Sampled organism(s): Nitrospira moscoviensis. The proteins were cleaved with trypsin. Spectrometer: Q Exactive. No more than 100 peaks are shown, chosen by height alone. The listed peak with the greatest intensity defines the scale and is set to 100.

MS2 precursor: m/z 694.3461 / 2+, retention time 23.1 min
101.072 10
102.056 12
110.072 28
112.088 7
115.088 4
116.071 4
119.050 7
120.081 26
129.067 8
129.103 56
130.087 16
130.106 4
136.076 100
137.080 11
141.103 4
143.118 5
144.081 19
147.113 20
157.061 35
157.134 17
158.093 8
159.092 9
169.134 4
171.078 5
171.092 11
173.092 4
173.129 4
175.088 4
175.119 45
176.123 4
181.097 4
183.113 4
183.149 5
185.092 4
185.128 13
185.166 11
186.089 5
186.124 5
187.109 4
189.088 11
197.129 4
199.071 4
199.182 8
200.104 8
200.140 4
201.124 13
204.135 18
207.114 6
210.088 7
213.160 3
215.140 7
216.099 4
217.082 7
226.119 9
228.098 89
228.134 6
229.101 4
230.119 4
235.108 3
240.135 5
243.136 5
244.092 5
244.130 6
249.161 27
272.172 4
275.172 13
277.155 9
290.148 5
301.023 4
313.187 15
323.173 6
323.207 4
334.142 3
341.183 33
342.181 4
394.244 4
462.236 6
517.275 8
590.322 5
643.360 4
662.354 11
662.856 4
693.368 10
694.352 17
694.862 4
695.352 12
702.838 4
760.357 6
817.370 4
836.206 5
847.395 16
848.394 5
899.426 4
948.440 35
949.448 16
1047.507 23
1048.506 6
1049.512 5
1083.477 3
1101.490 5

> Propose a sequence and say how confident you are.
[Formyl]-QALVTSNENLDR - fairly confident

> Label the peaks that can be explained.
175.119: y1 +R, 290.148: y2 +D, 517.275: y4 +NL, 760.357: y6 +NE, 847.395: y7 +S, 948.440: y8 +T, 1047.507: y9 +V, 157.061: b1 +[Formyl]-Q, 228.098: b2 +A, 341.183: b3 +L, 158.093: y1-17, 210.088: b2-18, 323.173: b3-18, 129.067: a1, 200.104: a2, 313.187: a3, 101.072: Q immonium, 102.056: E immonium, 112.088: R-17 immonium, 176.123: y1 M+1, 229.101: b2 M+1, 848.394: y7 M+1, 949.448: y8 M+1, 1048.506: y9 M+1, 1049.512: y9 M+2

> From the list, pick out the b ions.
b1, b2 and b3.

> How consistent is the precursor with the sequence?
Calculated m/z 694.3442 implies an error of +2.7 ppm.